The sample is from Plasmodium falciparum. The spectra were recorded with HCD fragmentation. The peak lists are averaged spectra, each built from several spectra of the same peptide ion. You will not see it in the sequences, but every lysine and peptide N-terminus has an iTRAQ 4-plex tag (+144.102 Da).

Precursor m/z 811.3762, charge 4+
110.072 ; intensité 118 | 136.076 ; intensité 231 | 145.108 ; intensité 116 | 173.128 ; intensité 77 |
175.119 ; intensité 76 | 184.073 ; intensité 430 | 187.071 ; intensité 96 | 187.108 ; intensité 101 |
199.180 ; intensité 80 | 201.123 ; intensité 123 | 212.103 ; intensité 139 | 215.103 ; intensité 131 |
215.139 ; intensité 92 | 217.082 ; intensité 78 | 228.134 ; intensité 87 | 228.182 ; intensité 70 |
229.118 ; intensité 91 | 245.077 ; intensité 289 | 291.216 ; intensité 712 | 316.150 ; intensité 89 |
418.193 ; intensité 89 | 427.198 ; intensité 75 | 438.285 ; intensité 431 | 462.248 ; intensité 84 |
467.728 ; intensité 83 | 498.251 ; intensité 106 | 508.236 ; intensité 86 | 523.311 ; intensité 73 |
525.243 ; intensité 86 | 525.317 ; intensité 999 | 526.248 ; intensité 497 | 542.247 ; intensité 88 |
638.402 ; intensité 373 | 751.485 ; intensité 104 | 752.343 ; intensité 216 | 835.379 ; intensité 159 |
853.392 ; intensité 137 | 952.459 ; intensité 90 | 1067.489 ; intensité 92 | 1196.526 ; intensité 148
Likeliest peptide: M(ox)SFPETVDEILDVS(ph)EDEGEELISFK - 0.90
Monoisotopic mass: 3241.4757 Da; Explained intensity: 76%; Bonds covered: 11 of 24; Order taken from the database: M1-F3, P4-E5, I10-E20
Fragment annotation:
ion	m/z
y(3)	525.317
y(1)	291.216
b(3)	526.248
y(2)	438.285
y(4)	638.402
int. DE	245.077
b(5)	752.343
b(6)-H2O	835.379
b(9)	1196.526
b(6)	853.392
int. VD	215.103
int. TV	201.123
tag ion	145.108
a(3)	498.251
y(5)	751.485
int. VD-CO	187.108
int. EG	187.071
b(8)	1067.489
int. LD	229.118
b(7)	952.459
int. TVD	316.150
int. PETVD	542.247
b(3)-H2O	508.236
b(3)-CH4SO	462.248
int. DE-CO	217.082
int. TV-CO	173.128